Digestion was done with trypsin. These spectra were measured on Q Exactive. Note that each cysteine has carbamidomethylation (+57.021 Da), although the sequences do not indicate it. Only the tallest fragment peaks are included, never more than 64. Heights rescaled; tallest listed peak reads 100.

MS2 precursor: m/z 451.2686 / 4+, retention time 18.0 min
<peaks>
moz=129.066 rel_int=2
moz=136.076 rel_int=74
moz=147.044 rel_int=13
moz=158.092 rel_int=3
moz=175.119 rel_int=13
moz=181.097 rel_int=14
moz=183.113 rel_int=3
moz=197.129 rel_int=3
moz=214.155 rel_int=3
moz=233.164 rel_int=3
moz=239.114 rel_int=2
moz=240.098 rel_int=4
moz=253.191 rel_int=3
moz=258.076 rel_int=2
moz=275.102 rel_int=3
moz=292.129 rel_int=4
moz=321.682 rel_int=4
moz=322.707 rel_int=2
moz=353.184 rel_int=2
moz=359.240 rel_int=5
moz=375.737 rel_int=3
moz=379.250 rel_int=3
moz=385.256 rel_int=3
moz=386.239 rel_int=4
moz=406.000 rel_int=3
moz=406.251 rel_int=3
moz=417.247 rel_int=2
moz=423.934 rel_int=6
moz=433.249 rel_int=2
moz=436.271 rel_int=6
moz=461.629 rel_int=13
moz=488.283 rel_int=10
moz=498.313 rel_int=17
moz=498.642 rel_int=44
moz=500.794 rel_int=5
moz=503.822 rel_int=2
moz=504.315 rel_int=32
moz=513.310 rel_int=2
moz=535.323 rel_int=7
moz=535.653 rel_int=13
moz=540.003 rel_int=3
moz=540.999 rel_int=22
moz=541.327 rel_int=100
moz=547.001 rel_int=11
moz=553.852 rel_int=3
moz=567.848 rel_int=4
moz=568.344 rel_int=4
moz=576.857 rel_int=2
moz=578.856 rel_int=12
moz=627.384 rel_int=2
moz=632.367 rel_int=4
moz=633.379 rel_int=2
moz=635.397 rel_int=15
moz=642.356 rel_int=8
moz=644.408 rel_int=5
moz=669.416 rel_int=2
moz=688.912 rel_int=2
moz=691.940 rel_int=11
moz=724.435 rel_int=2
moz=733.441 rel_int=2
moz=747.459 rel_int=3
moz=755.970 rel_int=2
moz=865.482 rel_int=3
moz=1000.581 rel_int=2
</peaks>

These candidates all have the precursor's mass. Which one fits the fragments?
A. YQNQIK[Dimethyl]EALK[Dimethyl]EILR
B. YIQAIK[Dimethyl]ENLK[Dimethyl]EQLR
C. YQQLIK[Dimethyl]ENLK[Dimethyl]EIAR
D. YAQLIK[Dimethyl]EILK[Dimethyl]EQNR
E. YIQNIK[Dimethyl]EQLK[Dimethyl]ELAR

Result: C, YQQLIK[Dimethyl]ENLK[Dimethyl]EIAR.

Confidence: probable
Ions assigned: 175.119 (y1+); 359.240 (y3+); 488.283 (y4+); 644.408 (y5+); 322.707 (y5++); 379.250 (y6++); 436.271 (y7++); 1000.581 (y8+); 500.794 (y8++); 578.856 (y9++); 386.239 (y9+++); 635.397 (y10++); 423.934 (y10+++); 691.940 (y11++); 461.629 (y11+++); 755.970 (y12++); 504.315 (y12+++); 547.001 (y13+++); 292.129 (b2+); 158.092 (y1-NH3+); 627.384 (y5-NH3+); 747.459 (y12-NH3++); 275.102 (b2-NH3+); 136.076 (imm. Y)